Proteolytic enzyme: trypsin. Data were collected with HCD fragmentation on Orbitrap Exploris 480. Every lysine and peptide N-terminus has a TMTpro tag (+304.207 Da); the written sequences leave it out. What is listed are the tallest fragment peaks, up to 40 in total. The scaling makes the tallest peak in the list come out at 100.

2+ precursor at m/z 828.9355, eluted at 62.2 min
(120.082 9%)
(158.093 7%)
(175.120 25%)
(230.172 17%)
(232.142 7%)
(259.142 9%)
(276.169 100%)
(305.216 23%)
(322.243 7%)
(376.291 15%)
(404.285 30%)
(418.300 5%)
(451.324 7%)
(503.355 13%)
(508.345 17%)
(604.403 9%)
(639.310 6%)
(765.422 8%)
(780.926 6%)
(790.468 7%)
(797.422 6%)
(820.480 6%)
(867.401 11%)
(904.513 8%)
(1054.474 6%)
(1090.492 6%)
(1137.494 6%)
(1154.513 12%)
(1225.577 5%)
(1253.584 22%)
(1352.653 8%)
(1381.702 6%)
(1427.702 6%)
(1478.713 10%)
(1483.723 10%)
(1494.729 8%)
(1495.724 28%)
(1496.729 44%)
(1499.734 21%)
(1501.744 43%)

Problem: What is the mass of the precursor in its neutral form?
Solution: 1655.856 Da, calculated as (m/z − 1.00728) × 2.

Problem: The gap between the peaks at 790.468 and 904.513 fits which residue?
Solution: The gap equals 114.045 and corresponds to asparagine (N), which has a residue mass of 114.043.

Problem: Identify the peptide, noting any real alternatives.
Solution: VVTGENNFTDTR
Estimated probability: 99%

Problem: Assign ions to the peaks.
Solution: Imm-F 120.082 | y1-17 158.093 | y1 175.120 | y2-17 259.142 | y2 276.169 | cleaved tag 305.216 | a1 376.291 | b1 404.285 | b2 503.355 | b3 604.403 | y5 639.310 | b5 790.468 | y7 867.401 | b6 904.513 | y10-17 1137.494 | y10 1154.513 | y11 1253.584 | b10 1381.702

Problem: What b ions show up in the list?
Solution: b1, b2, b3, b5, b6 and b10.